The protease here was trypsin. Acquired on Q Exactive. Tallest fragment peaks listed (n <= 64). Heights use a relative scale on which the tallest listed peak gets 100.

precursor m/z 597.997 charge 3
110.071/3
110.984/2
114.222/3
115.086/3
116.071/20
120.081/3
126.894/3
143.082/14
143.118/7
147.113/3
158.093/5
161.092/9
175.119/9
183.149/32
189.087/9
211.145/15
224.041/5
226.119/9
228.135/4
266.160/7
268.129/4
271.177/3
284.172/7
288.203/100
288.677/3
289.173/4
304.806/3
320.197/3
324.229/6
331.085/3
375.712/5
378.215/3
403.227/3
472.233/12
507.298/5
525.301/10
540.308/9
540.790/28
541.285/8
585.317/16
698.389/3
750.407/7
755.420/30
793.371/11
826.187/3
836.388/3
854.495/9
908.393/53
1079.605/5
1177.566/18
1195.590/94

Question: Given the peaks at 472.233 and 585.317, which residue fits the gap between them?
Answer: The peaks are 113.084 apart, matching leucine or isoleucine (L/I) with residue mass 113.084.

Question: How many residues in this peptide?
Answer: Number of residues: 17.

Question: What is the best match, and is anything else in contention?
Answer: STPILNSPQVGILGMHK (99%)

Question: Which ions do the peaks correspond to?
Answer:
m/z 110.071: Imm-H
m/z 147.113: y1
m/z 161.092: a2
m/z 189.087: b2
m/z 266.160: y2-H2O
m/z 268.129: b3-H2O
m/z 284.172: y2
m/z 378.215: y7²⁺
m/z 472.233: y4
m/z 540.308: y10²⁺
m/z 585.317: y5
m/z 755.420: y7
m/z 854.495: y8
m/z 1079.605: y10

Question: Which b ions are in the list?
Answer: b2.

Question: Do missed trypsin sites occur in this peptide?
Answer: Missed sites: 0.

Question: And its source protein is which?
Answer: Dihydrolipoyllysine-residue succinyltransferase component of 2-oxoglutarate dehydrogenase complex (odhB, P16263), residues 345 to 361.

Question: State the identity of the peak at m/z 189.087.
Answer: m/z 189.087, ion b2, the first 2 residues (ST), charge 1+.